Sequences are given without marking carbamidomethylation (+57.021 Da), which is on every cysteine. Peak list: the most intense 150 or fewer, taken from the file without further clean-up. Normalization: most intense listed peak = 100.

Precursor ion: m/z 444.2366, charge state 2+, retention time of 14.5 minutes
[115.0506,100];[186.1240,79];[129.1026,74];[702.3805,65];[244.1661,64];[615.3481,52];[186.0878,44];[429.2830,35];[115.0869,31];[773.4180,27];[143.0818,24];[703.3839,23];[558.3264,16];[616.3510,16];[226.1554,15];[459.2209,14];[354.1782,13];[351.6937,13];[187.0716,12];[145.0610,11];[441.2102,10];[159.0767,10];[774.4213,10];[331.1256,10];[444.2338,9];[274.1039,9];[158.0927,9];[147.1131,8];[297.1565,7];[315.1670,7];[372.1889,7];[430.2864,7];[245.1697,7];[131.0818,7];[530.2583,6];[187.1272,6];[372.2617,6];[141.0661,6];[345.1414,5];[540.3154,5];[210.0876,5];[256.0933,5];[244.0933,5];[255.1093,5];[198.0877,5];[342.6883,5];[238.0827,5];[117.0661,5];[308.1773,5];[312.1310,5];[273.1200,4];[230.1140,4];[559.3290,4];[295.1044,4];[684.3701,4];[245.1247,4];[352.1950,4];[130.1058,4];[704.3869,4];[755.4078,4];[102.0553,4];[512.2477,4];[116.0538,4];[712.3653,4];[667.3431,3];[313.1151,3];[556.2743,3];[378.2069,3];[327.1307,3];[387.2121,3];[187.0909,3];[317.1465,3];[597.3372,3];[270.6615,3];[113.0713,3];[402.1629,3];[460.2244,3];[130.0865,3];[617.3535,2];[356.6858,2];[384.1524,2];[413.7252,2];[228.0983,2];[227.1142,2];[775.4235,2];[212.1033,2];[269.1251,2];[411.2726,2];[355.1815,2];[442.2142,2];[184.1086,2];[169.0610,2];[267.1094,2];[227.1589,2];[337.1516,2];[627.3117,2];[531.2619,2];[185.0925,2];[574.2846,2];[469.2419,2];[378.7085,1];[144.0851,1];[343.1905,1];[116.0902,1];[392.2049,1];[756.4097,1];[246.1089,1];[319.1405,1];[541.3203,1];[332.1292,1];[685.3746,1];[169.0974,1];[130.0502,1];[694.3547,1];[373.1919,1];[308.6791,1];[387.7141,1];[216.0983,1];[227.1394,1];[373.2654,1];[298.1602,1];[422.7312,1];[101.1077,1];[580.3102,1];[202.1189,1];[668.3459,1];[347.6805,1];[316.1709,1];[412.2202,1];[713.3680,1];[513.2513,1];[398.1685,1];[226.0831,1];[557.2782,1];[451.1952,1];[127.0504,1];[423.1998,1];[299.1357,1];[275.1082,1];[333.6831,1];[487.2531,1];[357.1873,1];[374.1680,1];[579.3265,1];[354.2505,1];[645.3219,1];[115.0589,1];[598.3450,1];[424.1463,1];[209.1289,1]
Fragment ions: 101.1077 (imm(K)); 102.0553 (imm(E)); 115.0506 (b1+); 116.0538 (b1+ iso1); 117.0661 (internal-SG-CO); 127.0504 (internal-SG-H2O); 129.1026 (y1-H2O+); 130.0865 (y1-NH3+); 130.1058 (y1-H2O+ iso1); 131.0818 (internal-AS-CO); 141.0661 (internal-AS-H2O); 145.0610 (internal-SG); 147.1131 (y1+); 158.0927 (a2+); 159.0767 (internal-AS); 169.0610 (internal-GE-H2O); 186.0878 (b2+); 186.1240 (internal-GK); 187.0716 (internal-GE); 187.0909 (b2+ iso1); 187.1272 (internal-GK iso1); 198.0877 (internal-ASG-H2O); 216.0983 (internal-ASG); 226.0831 (internal-GEG-H2O); 226.1554 (y2-H2O+); 227.1394 (y2-NH3+); 227.1589 (y2-H2O+ iso1); 244.0933 (internal-GEG); 244.1661 (y2+); 245.1247 (a3+); 245.1697 (y2+ iso1); 255.1093 (b3-H2O+); 256.0933 (internal-SGE-H2O); 270.6615 (y5-H2O++); 273.1200 (b3+); 274.1039 (internal-SGE); 275.1082 (internal-SGE iso1); 297.1565 (internal-EGK-H2O); 298.1602 (internal-EGK-H2O iso1); 308.1773 (y6++); 308.6791 (y6++ iso1); 312.1310 (b4-H2O+); 315.1670 (internal-EGK); 316.1709 (internal-EGK iso1); 331.1256 (internal-SGEG); 332.1292 (internal-SGEG iso1); 342.6883 (y7-H2O++); 343.1905 (y7-H2O++ iso1); 345.1414 (internal-ASGE); 351.6937 (y7++); 352.1950 (y7++ iso1); 354.2505 (y3-H2O+); 372.1889 (internal-GEGK); 372.2617 (y3+); 373.1919 (internal-GEGK iso1); 373.2654 (y3+ iso1); 378.2069 (y8-H2O++); 378.7085 (y8-H2O++ iso1); 387.2121 (y8++); 387.7141 (y8++ iso1); 411.2726 (y4-H2O+); 412.2202 (internal-EGKP); 429.2830 (y4+); 430.2864 (y4+ iso1); 444.2338 (precursor++); 540.3154 (y5-H2O+); 541.3203 (y5-H2O+ iso1); 558.3264 (y5+); 559.3290 (y5+ iso1); 597.3372 (y6-H2O+); 598.3450 (y6-H2O+ iso1); 615.3481 (y6+); 616.3510 (y6+ iso1); 617.3535 (y6+ iso2); 684.3701 (y7-H2O+); 685.3746 (y7-H2O+ iso1); 702.3805 (y7+); 703.3839 (y7+ iso1); 704.3869 (y7+ iso2); 755.4078 (y8-H2O+); 756.4097 (y8-H2O+ iso1); 773.4180 (y8+); 774.4213 (y8+ iso1); 775.4235 (y8+ iso2)
Interpretation: [Carbamyl]-AASGEGKPK (confidence 99%)
Modifications: carbamylation on the N-terminus
Precursor error: +8.8 ppm
Share of listed intensity explained: 81%
Cleavages seen: 8 of 8
Source protein: Histone H1.3 (H1-3, P16402)
Protein positions: 112-120
Species: Homo sapiens
Measured neutral mass: 886.459 Da

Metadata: The sample was taken from Homo sapiens. Sample conditions: clinical group: histologically normal; time: adult; material: CD4+ T cells; extract: basic reversed-phase peptide fractionation; method: basic reversed-phase fractionation, LTQ Orbitrap Velos; fraction: 17. Peptides were generated by digestion with trypsin. These are HCD spectra.